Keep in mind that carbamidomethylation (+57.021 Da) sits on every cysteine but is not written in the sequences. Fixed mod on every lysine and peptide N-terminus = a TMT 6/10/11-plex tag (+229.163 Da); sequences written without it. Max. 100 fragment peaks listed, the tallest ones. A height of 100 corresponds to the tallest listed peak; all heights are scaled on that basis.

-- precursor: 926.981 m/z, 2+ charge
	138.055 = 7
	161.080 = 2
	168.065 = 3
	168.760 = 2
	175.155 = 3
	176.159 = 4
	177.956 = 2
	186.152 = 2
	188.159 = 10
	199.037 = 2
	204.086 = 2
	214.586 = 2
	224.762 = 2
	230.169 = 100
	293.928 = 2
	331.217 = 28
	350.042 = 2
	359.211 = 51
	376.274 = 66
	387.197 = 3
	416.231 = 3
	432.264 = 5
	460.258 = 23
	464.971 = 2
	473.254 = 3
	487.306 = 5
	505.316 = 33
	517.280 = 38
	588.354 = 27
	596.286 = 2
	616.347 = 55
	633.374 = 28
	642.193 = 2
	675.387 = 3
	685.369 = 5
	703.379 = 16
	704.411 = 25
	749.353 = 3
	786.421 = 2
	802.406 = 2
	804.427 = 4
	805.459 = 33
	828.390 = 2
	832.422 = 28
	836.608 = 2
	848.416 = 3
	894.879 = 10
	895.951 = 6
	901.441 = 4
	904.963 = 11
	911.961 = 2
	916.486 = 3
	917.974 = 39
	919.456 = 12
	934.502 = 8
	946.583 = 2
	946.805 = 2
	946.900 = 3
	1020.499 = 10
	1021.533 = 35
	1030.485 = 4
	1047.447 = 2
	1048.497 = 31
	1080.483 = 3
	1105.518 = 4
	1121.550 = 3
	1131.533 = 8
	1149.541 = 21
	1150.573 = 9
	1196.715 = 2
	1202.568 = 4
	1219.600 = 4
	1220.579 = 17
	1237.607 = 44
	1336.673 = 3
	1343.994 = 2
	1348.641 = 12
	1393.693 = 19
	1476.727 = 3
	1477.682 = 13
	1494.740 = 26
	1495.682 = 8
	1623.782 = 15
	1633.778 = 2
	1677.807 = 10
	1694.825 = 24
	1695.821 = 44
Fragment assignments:
  376.27 y1
  505.32 y2
  633.37 y3
  704.41 y4
  805.46 y5
  934.50 y6
  1021.53 y7
  1150.57 y8
  1237.61 y9
  1336.67 y10
  1393.69 y11
  1494.74 y12
  359.21 b1
  460.26 b2
  517.28 b3
  616.35 b4
  703.38 b5
  832.42 b6
  919.46 b7
  1048.50 b8
  1149.54 b9
  1220.58 b10
  1348.64 b11
  1477.68 b12
  487.31 y2-H2O
  916.49 y6-H2O
  1219.60 y9-H2O
  1476.73 y12-H2O
  685.37 b5-H2O
  901.44 b7-H2O
  1030.49 b8-H2O
  1131.53 b9-H2O
  1202.57 b10-H2O
  331.22 a1
  432.26 a2
  588.35 a4
  675.39 a5
  804.43 a6
  1020.50 a8
  1121.55 a9
  917.97 precursor-H2O(2+)
  230.17 whole tag
Leading candidate: ETGVSESETAQEK
Confidence in the match: 99%
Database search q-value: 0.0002
Source protein: EndoU domain-containing protein (CHLRE_14g631900v5, A8IUR4)

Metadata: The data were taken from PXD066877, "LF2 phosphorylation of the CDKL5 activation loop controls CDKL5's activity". Biological source: Chlamydomonas reinhardtii. Experimental condition: method: TMT 6-plex, Q Exactive Plus. The proteins underwent trypsin digestion. Fragmentation type: HCD.